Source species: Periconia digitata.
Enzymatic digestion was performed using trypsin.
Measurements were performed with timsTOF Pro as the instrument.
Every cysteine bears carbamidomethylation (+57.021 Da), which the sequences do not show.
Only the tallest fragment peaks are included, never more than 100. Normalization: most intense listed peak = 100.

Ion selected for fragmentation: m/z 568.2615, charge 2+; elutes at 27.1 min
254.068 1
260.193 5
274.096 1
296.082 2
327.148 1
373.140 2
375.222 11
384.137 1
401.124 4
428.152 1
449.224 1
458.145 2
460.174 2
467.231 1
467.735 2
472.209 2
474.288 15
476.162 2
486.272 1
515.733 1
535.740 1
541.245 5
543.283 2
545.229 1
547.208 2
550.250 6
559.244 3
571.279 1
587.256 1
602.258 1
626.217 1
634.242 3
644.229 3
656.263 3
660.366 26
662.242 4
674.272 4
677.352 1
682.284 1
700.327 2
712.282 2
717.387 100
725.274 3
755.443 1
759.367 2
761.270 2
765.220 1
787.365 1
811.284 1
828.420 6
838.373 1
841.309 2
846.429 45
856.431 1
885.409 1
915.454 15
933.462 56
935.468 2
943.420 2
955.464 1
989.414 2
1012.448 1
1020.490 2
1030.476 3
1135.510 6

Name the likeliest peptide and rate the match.
DSSEGWVDIK
Probability: 99%

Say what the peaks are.
260.19 is y2 +IK | 375.22 is y3 +D | 474.29 is y4 +V | 660.37 is y5 +W | 717.39 is y6 +G | 846.43 is y7 +E | 933.46 is y8 +S | 467.23 is y8^2 | 1020.49 is y9 +S | 476.16 is b5 | 662.24 is b6 +W | 989.41 is b9 +VDI | 828.42 is y7-H2O | 915.45 is y8-H2O | 401.12 is b4-H2O | 458.15 is b5-H2O | 644.23 is b6-H2O | 634.24 is a6 | 1135.51 is parent

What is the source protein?
Oxidoreductase (PDIGIT_LOCUS6066, A0A9W4UE26), residues 353 to 362.